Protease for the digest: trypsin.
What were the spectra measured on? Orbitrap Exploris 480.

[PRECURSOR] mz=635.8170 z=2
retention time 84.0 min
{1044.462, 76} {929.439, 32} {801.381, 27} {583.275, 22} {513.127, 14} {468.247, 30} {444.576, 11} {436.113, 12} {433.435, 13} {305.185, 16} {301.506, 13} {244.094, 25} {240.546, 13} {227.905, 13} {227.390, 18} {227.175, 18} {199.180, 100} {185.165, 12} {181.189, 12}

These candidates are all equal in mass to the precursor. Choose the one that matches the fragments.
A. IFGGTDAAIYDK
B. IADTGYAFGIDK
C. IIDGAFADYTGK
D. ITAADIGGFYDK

IIDGAFADYTGK, labeled C.

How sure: 99%
Fragment matches:
a2: 199.18
b2: 227.18
internal DGA: 244.09
y3: 305.19
y4: 468.25
y5: 583.28
y7: 801.38
y9: 929.44
y10: 1044.46